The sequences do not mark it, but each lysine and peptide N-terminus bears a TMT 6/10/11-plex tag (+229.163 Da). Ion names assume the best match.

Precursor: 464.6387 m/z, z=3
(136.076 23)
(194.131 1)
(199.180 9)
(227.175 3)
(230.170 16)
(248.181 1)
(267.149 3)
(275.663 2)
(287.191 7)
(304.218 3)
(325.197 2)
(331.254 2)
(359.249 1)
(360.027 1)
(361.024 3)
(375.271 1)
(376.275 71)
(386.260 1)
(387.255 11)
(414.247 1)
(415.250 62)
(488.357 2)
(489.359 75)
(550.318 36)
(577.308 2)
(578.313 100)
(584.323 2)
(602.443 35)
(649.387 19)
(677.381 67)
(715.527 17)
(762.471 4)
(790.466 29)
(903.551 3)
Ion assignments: 376.28 y1, 489.36 y2, 602.44 y3, 715.53 y4, 287.19 b1, 415.25 b2, 578.31 b3, 677.38 b4, 790.47 b5, 903.55 b6, 359.25 y1-NH3, 387.26 a2, 550.32 a3, 649.39 a4, 762.47 a5, 199.18 int. LL-CO, 227.18 int. LL, 136.08 immonium Y, 230.17 cleaved tag
Match: GQYVLLIK (secure, 99%)
Mods: only the fixed ones
Chemical formula: C61[13C]8H116N12[15N]2O15
Calculated mass: 1390.8954 Da
Mass error: -0.8 ppm
Explained intensity: 96%
Cleavages seen: 7 of 7
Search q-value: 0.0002
Observed mass: 1390.894 Da
Order not fixed by the main ion series: none

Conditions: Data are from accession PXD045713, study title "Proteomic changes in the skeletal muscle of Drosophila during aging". Species sampled: Drosophila melanogaster. Recorded for this sample: run type: fraction series; strain: w1118; material: thorax (skeletal muscle), male; mixed conditions: age 1 week and 8 weeks; fraction: 12. Digestion was done with trypsin. Spectra were acquired by HCD fragmentation; the instrument was Orbitrap Fusion.